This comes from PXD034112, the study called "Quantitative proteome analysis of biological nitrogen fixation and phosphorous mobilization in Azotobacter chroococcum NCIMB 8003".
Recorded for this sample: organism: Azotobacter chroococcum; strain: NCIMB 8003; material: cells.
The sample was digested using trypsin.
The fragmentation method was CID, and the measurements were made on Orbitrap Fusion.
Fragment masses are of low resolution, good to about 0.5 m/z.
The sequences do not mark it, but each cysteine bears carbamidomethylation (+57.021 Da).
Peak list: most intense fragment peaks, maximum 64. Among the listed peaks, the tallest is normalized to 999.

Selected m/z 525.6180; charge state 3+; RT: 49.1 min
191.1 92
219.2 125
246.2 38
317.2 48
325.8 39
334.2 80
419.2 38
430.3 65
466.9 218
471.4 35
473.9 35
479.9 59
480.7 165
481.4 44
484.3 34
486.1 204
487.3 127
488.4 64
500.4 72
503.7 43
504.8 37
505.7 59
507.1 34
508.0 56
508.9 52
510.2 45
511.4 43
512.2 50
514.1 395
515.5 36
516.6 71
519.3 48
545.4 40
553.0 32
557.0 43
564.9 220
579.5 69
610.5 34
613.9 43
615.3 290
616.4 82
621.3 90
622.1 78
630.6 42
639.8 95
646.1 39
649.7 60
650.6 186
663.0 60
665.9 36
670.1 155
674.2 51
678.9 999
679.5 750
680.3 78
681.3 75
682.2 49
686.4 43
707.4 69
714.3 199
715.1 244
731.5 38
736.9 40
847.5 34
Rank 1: FADLERDLSGPVQK (0.99)
Mods: none | Formula: C69H111N19O23 | Share of listed intensity explained: 42% | Bonds covered: 8 of 13 | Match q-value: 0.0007 | Neutral mass: 1573.832 Da | Residues whose order the peaks leave open: F1-A2, R6-D7, S9-G10, P11-Q13
Matched peaks:
191.1 92 a2+
219.2 125 b2+
246.2 38 ?
317.2 48 ?
325.8 39 ?
334.2 80 b3+
419.2 38 ?
430.3 65 ?
466.9 218 ?
471.4 35 y4+
473.9 35 ?
479.9 59 ?
480.7 165 b8++
481.4 44 ?
484.3 34 ?
486.1 204 ?
487.3 127 ?
488.4 64 ?
500.4 72 y9++
503.7 43 ?
504.8 37 ?
505.7 59 ?
507.1 34 ?
508.0 56 ?
508.9 52 ?
510.2 45 ?
511.4 43 ?
512.2 50 ?
514.1 395 ?
515.5 36 ?
516.6 71 ?
519.3 48 ?
545.4 40 ?
553.0 32 ?
557.0 43 ?
564.9 220 y10++
579.5 69 ?
610.5 34 ?
613.9 43 ?
615.3 290 y6+
616.4 82 y6+ M+1
621.3 90 y11++
622.1 78 ?
630.6 42 ?
639.8 95 ?
646.1 39 ?
649.7 60 ?
650.6 186 ?
663.0 60 ?
665.9 36 ?
670.1 155 y12-H2O++
674.2 51 ?
678.9 999 y12++
679.5 750 ?
680.3 78 ?
681.3 75 ?
682.2 49 ?
686.4 43 ?
707.4 69 ?
714.3 199 b6-H2O+ or y13++
715.1 244 b13++
731.5 38 ?
736.9 40 ?
847.5 34 b7+